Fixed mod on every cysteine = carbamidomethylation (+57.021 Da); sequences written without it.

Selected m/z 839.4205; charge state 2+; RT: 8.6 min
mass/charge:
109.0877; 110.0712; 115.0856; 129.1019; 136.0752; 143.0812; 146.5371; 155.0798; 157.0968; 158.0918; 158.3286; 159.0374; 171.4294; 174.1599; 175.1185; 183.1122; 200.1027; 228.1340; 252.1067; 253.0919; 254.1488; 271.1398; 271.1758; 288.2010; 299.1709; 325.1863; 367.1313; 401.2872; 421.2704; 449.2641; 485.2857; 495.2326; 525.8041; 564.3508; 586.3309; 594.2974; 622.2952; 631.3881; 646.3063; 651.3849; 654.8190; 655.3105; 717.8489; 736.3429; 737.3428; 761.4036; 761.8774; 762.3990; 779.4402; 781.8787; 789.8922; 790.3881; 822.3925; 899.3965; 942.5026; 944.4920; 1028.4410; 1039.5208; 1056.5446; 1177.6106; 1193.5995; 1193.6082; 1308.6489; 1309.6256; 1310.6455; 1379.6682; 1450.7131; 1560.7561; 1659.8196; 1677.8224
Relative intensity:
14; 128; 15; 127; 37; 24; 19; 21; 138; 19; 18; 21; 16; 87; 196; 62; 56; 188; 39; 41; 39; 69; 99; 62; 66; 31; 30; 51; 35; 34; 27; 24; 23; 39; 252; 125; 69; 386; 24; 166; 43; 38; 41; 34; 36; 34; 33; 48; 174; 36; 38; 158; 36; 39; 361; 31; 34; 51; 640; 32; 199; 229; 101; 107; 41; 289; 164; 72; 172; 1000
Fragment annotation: 175.1185 = y(1) +R, 288.2010 = y(2) +L, 401.2872 = y(3) +I, 564.3508 = y(4) +Y, 651.3849 = y(5) +S, 779.4402 = y(6) +Q, 942.5026 = y(7) +Y, 1056.5446 = y(8) +N, 1193.6082 = y(9) +H, 654.8190 = y(10)++ +D, 1379.6682 = y(11) +A, 1450.7131 = y(12) +A, 789.8922 = y(14)++ +GA, 157.0968 = b(2) +VG, 228.1340 = b(3) +A, 299.1709 = b(4) +A, 622.2952 = b(7) +ADH, 736.3429 = b(8) +N, 899.3965 = b(9) +Y, 158.0918 = y(1)-NH3, 271.1758 = y(2)-NH3, 1039.5208 = y(8)-NH3, 646.3063 = y(10)-NH3++, 1560.7561 = y(14)-H2O, 129.1019 = a(2), 594.2974 = a(7), 1677.8224 = precursor, 115.0856 = int(AA-CO), 143.0812 = int(AA), 200.1027 = int(GAA), 252.1067 = int(HN), 253.0919 = int(DH), 271.1398 = int(GAAA), 110.0712 = Imm-H, 136.0752 = Imm-Y
Assignment: VGAAADHNYQSYILR 0.99
Error: -0.4 ppm; Matched intensity: 68%; Bonds covered: 14 of 14; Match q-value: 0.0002; Observed mass: 1676.826 Da

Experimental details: Protein cleavage by trypsin. The measurements were made on Orbitrap Fusion Lumos.